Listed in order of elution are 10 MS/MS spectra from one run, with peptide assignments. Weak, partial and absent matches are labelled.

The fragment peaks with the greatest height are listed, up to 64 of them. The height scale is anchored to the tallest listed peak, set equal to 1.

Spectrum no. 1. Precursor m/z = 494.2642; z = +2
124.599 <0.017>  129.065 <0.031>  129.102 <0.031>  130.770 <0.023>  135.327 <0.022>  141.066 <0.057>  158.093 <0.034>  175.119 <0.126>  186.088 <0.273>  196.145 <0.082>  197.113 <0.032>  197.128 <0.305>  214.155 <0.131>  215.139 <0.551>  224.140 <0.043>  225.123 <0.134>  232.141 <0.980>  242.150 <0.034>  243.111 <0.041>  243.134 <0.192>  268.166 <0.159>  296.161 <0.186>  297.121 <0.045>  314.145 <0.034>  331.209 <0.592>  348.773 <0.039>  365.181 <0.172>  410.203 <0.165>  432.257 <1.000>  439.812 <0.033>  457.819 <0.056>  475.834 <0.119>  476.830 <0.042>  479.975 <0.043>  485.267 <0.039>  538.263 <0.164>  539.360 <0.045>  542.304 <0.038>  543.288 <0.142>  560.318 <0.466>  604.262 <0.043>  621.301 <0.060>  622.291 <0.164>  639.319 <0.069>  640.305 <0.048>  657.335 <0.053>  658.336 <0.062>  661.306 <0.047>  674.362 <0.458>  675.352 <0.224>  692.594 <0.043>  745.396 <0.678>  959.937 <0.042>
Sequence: Q(+0.98)LANQTVGR [0.99]
Molecular formula: C40H70N14O15 | Bonds covered: 7 of 8 | Neutral mass: 986.514 Da
Marked peaks:
y1: 175.119
y2: 232.141
y3: 331.209
y4: 432.257
y5: 560.318
y6: 674.362
y7: 745.396
b2: 243.134
y1-NH3: 158.093
y5-H2O: 542.304
y5-NH3: 543.288
y6-NH3: 657.335
b2-H2O: 225.123
b3-H2O: 296.161
b4-H2O: 410.203
b5-H2O: 538.263
a2: 215.139
internal AN: 186.088
internal NQ: 243.111
internal ANQ: 314.145

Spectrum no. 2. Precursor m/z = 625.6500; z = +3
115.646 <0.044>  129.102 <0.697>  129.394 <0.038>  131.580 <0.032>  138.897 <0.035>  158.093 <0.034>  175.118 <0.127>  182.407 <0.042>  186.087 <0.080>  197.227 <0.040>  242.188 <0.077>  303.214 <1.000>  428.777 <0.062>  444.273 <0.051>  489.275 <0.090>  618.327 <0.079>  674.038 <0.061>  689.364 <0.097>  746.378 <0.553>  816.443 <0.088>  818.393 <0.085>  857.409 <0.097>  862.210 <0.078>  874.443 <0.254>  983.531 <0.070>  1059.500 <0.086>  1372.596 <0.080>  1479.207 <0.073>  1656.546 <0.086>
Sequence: KLTAC(+57.02)LQ(+0.98)GQQGAEADKR [0.75]; alternatively KLTAC(+57.02)LQGQ(+0.98)QGAEADKR [0.20]
Protein: Rho GTPase-activating protein 44 (ARHGAP44, Q17R89) | Neutral mass: 1873.928 Da
Marked peaks (top candidate):
y1: 175.118
y2: 303.214
y4: 489.275
y5: 618.327
y6: 689.364
y7: 746.378
y8: 874.443
y10: 1059.500
b2: 242.188
b7: 816.443
y1-NH3: 158.093
y8-NH3: 857.409
internal GQ: 186.087

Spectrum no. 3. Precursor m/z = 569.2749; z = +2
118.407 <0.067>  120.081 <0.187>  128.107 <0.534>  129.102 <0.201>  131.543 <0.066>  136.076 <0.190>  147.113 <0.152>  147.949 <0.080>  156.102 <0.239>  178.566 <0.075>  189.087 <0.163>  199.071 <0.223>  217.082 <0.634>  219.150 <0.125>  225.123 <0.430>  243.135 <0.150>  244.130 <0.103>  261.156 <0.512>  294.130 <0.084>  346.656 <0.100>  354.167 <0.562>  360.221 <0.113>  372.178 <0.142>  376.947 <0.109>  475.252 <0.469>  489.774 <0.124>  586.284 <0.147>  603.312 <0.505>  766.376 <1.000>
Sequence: (+42.01)-LSEYQDVNK [0.99]
Molecular formula: C49H76N12O19 | Bonds covered: 8 of 8 | Protein: Rho GTPase-activating protein 44 (ARHGAP44, Q17R89) | Neutral mass: 1136.535 Da
Marked peaks:
y1: 147.113
y2: 261.156
y3: 360.221
y4: 475.252
y5: 603.312
y6: 766.376
b1: 156.102
b2: 243.135
b3: 372.178
y1-H2O: 129.102
y2-NH3: 244.130
y5-NH3: 586.284
b2-H2O: 225.123
b3-H2O: 354.167
a1: 128.107
internal SE-CO: 189.087
internal SE-H2O: 199.071
internal SE: 217.082
imm Y: 136.076

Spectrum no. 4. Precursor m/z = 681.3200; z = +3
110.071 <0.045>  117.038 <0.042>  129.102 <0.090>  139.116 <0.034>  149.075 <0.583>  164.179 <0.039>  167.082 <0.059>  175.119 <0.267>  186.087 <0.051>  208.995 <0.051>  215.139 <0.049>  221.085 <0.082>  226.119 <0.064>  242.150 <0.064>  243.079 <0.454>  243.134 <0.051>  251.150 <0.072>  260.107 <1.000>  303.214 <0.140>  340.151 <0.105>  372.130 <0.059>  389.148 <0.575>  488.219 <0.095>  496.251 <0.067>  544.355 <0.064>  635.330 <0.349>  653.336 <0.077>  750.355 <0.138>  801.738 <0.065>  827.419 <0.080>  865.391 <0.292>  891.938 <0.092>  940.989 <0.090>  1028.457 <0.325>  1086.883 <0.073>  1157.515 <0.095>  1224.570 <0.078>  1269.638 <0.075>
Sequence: MQEVVANLQYDDGSGMKR as its M+1 isotope [0.90]
Molecular formula: C84H137N25O30S2 | Bonds covered: 9 of 17 | Protein: DNA damage-binding protein 1 (DDB1, Q16531) | Neutral mass: 2040.938 Da (M+1 peak)
Marked peaks:
y1: 175.119
y2: 303.214
y6: 635.330
y7: 750.355
y8: 865.391
y9: 1028.457
b2: 260.107
b3: 389.148
b4: 488.219
b2-NH3: 243.079
internal AN: 186.087
internal LQ: 242.150

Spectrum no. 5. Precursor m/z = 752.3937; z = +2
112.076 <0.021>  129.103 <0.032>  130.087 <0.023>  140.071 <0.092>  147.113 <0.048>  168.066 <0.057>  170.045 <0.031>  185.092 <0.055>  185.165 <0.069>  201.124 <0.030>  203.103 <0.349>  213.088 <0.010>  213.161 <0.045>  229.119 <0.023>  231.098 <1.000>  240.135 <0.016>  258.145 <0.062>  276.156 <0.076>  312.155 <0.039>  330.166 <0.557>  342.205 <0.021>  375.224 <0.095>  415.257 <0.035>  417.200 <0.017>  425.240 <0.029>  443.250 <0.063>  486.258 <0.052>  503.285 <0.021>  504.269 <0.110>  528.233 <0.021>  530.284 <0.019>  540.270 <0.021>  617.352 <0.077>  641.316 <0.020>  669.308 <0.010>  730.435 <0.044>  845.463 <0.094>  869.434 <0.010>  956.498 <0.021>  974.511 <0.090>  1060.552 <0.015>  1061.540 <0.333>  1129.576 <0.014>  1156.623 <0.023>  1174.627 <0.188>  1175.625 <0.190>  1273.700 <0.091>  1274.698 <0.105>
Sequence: TEVLSEDLLQ(+0.98)VEK [0.99]
Molecular formula: C65H110N14O26 | Bonds covered: 11 of 12 | Protein: Rho GTPase-activating protein 44 (ARHGAP44, Q17R89) | Neutral mass: 1502.773 Da
Marked peaks:
y1: 147.113
y2: 276.156
y3: 375.224
y4: 504.269
y5: 617.352
y6: 730.435
y7: 845.463
y8: 974.511
y9: 1061.540
y10: 1174.627
y11: 1273.700
b2: 231.098
b3: 330.166
b4: 443.250
b5: 530.284
b10: 1129.576
y1-H2O: 129.103
y1-NH3: 130.087
y2-H2O: 258.145
y4-H2O: 486.258
y8-H2O: 956.498
y10-H2O: 1156.623
b2-H2O: 213.088
b3-H2O: 312.155
b4-H2O: 425.240
b6-H2O: 641.316
b8-H2O: 869.434
a2: 203.103
a4: 415.257
internal VL-CO: 185.165
internal LS: 201.124
internal VL: 213.161
internal EV: 229.119
internal EVL: 342.205
y10 iso1: 1175.625
y11 iso1: 1274.698

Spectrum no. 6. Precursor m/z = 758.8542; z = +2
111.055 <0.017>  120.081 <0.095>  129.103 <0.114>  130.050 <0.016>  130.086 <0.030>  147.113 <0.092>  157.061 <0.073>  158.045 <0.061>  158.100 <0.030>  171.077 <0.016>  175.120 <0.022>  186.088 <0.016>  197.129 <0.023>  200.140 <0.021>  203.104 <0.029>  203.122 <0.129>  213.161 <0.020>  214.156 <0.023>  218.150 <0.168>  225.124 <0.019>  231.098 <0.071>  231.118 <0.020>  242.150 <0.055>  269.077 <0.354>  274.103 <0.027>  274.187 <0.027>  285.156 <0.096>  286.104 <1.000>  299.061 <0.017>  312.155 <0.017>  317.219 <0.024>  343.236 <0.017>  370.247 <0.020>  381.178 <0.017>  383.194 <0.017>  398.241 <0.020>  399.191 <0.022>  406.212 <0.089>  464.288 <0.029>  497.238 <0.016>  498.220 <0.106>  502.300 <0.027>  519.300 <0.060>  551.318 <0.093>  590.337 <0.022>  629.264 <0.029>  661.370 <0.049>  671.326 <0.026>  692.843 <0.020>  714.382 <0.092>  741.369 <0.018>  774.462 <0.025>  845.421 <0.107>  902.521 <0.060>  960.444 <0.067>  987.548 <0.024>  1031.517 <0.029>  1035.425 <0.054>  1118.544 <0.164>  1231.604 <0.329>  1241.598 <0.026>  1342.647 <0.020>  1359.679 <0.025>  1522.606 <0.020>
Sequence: (+42.01)-DQLSADMYSFVAK [0.99]
Molecular formula: C67H101N15O23S | Bonds covered: 11 of 12 | Protein: Rho GTPase-activating protein 44 (ARHGAP44, Q17R89) | Neutral mass: 1515.694 Da
Marked peaks:
y1: 147.113
y2: 218.150
y3: 317.219
y4: 464.288
y5: 551.318
y6: 714.382
y7: 845.421
y8: 960.444
y11: 1231.604
b1: 158.045
b2: 286.104
b3: 399.191
y1-H2O: 129.103
y1-NH3: 130.086
y2-H2O: 200.140
y12-NH3: 1342.647
y12-H2O²⁺: 671.326
b2-NH3: 269.077
b3-H2O: 381.178
a1: 130.050
internal QL-CO: 214.156
internal QL: 242.150
internal SAD: 274.103
internal YSFV: 497.238
imm F: 120.081

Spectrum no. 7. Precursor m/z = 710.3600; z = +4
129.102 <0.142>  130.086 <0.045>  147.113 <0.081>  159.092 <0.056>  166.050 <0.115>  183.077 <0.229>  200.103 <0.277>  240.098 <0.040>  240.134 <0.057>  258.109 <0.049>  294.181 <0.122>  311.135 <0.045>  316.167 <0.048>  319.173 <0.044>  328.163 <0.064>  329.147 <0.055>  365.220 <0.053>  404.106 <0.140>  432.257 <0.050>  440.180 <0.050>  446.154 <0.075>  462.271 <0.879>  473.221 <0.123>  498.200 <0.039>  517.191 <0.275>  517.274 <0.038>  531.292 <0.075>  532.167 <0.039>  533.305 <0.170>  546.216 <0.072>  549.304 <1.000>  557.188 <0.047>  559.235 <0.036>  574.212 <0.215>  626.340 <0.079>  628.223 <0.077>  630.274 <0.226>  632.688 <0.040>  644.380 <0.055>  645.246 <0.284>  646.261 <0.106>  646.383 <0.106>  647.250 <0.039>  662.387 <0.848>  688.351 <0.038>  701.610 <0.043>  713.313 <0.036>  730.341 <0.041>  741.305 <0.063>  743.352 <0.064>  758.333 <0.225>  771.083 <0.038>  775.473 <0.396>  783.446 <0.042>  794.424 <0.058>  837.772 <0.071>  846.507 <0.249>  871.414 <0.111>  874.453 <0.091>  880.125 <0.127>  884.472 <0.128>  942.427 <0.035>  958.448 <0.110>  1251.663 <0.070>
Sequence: AQQEAWVEKPSFGKPLEEHLTISGR as its M+1 isotope [0.55]; alternatively AQQ(+0.98)EAWVEKPSFGKPLEEHLTISGR [0.35]
Protein: Rho GTPase-activating protein 44 (ARHGAP44, Q17R89) | Neutral mass: 2837.411 Da (M+1 peak)
Marked peaks (top candidate):
y3: 319.173
y4: 432.257
y5: 533.305
y6: 646.383
y7: 783.446
y11: 1251.663
y11²⁺: 626.340
y16²⁺: 884.472
y17³⁺: 632.688
y21³⁺: 794.424
y23³⁺: 880.125
b2: 200.103
b3: 328.163
b8: 942.427
b2-NH3: 183.077
b3-NH3: 311.135
b4-NH3: 440.180
imm W: 159.092

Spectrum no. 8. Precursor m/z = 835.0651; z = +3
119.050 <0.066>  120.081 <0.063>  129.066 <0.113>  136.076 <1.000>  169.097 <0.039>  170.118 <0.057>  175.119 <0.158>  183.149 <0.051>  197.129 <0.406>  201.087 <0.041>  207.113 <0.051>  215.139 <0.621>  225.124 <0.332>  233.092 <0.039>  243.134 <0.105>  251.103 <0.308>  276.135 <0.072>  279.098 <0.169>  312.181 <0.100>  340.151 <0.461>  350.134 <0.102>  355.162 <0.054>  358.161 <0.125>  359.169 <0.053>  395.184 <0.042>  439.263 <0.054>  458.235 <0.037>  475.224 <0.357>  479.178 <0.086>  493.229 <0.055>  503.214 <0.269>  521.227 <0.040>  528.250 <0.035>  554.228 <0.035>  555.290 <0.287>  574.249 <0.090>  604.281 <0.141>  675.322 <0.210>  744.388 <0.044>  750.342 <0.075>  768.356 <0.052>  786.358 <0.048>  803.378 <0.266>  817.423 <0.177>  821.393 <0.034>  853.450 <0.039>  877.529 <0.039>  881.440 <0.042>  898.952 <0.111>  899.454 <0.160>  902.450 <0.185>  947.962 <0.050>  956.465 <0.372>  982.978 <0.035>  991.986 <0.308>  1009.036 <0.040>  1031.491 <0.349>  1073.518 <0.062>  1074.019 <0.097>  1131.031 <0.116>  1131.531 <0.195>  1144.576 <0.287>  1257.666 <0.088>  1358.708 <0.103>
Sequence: EIDYAN(+0.98)YFQTLIEVQAEYHR [0.95]
Molecular formula: C114H163N27O37 | Bonds covered: 16 of 19 | Protein: Rho GTPase-activating protein 44 (ARHGAP44, Q17R89) | Neutral mass: 2502.173 Da
Marked peaks:
y1: 175.119
y2: 312.181
y4: 604.281
y5: 675.322
y6: 803.378
y7: 902.450
y8: 1031.491
y9: 1144.576
y10: 1257.666
y11: 1358.708
y13²⁺: 817.423
y14²⁺: 898.952
y15²⁺: 956.465
y16²⁺: 991.986
y17²⁺: 1073.518
y18²⁺: 1131.031
b2: 243.134
b3: 358.161
b4: 521.227
y6-NH3: 786.358
y15-NH3²⁺: 947.962
y16-H2O²⁺: 982.978
b2-H2O: 225.124
b3-H2O: 340.151
b4-H2O: 503.214
b5-H2O: 574.249
a2: 215.139
a4: 493.229
internal AE: 201.087
internal DY-CO: 251.103
internal FQ: 276.135
internal DY: 279.098
internal DYA: 350.134
internal N(+0.98)YFQ: 554.228
imm F: 120.081
imm Y: 136.076
y14²⁺ iso1: 899.454
y17²⁺ iso1: 1074.019
y18²⁺ iso1: 1131.531

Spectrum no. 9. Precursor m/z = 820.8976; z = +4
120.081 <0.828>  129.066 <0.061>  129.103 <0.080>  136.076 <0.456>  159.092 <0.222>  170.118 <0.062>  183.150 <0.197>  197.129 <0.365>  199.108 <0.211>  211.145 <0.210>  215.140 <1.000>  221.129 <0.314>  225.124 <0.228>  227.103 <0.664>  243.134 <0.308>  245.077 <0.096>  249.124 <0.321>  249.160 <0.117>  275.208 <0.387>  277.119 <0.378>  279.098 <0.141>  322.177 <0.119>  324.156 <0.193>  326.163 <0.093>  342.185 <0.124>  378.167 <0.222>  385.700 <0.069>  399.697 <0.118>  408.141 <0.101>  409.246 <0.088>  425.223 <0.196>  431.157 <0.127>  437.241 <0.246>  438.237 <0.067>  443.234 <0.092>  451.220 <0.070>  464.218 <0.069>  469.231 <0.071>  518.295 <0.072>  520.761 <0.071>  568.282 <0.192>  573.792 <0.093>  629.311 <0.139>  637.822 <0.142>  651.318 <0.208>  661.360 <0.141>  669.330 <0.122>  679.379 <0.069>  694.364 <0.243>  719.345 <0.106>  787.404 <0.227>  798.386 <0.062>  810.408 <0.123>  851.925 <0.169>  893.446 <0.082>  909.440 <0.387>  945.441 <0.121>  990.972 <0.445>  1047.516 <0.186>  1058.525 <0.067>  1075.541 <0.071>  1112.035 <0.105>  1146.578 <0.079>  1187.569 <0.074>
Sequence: ELPEPLMTFELYDEWIQASNVQEQDKK [0.99]
Molecular formula: C147H222N34O49S | Bonds covered: 15 of 26 | Protein: Rho GTPase-activating protein 44 (ARHGAP44, Q17R89) | Neutral mass: 3279.561 Da
Marked peaks:
y2: 275.208
y4: 518.295
y9: 1075.541
y10: 1146.578
y10²⁺: 573.792
y11²⁺: 637.822
y12²⁺: 694.364
y13²⁺: 787.404
y14²⁺: 851.925
y14³⁺: 568.282
y15²⁺: 909.440
y16²⁺: 990.972
y17²⁺: 1047.516
y18²⁺: 1112.035
b2: 243.134
b4: 469.231
b7: 810.408
b9: 1058.525
b10: 1187.569
y1-H2O: 129.103
y11-NH3²⁺: 629.311
b2-H2O: 225.124
b3-H2O: 322.177
b4-H2O: 451.220
b6-H2O: 661.360
b8-H2O: 893.446
a2: 215.140
internal LP-CO: 183.150
internal PE-CO: 199.108
internal LP: 211.145
internal TF-CO: 221.129
internal PE: 227.103
internal DE: 245.077
internal TF: 249.124
internal FE: 277.119
internal YD: 279.098
internal PEP: 324.156
internal PLM: 342.185
internal TFE: 378.167
internal YDE: 408.141
internal DEW: 431.157
internal LPEP: 437.241
internal PLMT: 443.234
internal PEPLMT: 669.330
internal PLMTFE: 719.345
imm F: 120.081
imm Y: 136.076
imm W: 159.092

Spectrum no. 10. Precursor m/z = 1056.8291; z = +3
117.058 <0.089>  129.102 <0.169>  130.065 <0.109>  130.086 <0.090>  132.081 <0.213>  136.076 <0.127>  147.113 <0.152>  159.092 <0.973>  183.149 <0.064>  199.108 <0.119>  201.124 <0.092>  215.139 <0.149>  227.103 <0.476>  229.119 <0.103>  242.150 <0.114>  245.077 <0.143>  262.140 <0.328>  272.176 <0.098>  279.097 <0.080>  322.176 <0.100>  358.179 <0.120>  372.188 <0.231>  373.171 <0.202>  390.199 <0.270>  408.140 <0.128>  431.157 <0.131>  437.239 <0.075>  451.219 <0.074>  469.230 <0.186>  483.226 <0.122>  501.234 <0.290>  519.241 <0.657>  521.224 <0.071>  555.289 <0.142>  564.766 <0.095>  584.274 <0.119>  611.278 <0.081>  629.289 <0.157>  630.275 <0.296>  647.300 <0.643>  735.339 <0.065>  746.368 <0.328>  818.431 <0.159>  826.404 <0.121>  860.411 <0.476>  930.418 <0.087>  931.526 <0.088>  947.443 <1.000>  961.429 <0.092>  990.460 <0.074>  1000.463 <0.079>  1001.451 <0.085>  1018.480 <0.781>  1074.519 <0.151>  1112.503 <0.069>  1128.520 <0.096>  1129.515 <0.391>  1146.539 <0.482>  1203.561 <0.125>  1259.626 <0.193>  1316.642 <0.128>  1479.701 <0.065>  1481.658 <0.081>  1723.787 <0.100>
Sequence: ELPEPLM(+15.99)TFELYDEWIQASNVQEQDK [0.99]
Molecular formula: C141H210N32O49S | Bonds covered: 18 of 25 | Protein: Rho GTPase-activating protein 44 (ARHGAP44, Q17R89) | Neutral mass: 3167.465 Da
Marked peaks:
y1: 147.113
y2: 262.140
y3: 390.199
y4: 519.241
y5: 647.300
y6: 746.368
y7: 860.411
y8: 947.443
y9: 1018.480
y10: 1146.539
y11: 1259.626
b4: 469.230
b7: 826.404
b9: 1074.519
b10: 1203.561
b11: 1316.642
b12: 1479.701
b14: 1723.787
y1-H2O: 129.102
y1-NH3: 130.086
y3-H2O: 372.188
y3-NH3: 373.171
y4-H2O: 501.234
y5-H2O: 629.289
y5-NH3: 630.275
y8-NH3: 930.418
y9-H2O: 1000.463
y9-NH3: 1001.451
y10-H2O: 1128.520
y10-NH3: 1129.515
y10-H2O²⁺: 564.766
b3-H2O: 322.176
b4-H2O: 451.219
a2: 215.139
internal PE-CO: 199.108
internal PE: 227.103
internal IQ: 242.150
internal DE: 245.077
internal YD: 279.097
internal PLM(+15.99): 358.179
internal YDE: 408.140
internal DEW: 431.157
internal LPEP: 437.239
internal ELYD: 521.224
internal PEPLM(+15.99): 584.274
internal PLM(+15.99)TFE: 735.339
imm Y: 136.076
imm W: 159.092

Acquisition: Sample: Homo sapiens. Cleavage enzyme: trypsin. Ion dissociation was performed by HCD.